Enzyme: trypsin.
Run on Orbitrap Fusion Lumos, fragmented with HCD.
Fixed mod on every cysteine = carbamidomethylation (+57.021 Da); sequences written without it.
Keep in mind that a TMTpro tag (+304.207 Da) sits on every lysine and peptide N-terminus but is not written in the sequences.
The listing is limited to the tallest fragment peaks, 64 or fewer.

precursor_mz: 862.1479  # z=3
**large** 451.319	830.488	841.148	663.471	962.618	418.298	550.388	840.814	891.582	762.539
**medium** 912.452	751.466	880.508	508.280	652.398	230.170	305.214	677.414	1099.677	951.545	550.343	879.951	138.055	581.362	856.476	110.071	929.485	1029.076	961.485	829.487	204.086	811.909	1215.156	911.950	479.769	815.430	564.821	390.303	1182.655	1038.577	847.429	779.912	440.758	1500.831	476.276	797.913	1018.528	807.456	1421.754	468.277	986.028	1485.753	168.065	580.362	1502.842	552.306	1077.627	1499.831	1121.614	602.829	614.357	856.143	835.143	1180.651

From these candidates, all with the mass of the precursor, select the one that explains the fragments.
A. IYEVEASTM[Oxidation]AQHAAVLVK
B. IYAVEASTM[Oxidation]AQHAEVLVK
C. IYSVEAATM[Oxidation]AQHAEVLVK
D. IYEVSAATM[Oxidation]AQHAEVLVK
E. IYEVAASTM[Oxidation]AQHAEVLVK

Option B. Matches among the b and y ions: 8 for A, 20 for B, 16 for C, 16 for D and 18 for E.

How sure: near certain
Annotation:
110.071 imm H
305.214 intact tag
390.303 a1
418.298 b1
451.319 y1
550.343 y7^2+
550.388 y2
581.362 b2
652.398 b3
663.471 y3
751.466 b4
762.539 y4
811.909 b12^2+
840.814 prec-CH4SO^3+
841.148 prec-CH4SO^3+ iso1
847.429 b13^2+
856.143 prec-H2O^3+
856.476 prec-NH3^3+
880.508 b5
891.582 y5
911.950 b14^2+
912.452 b14^2+ iso1
951.545 b6
961.485 b15^2+
962.618 y6
1038.577 b7
1099.677 y7
1121.614 b8-H2O
1421.754 b11-CH4SO
1485.753 b11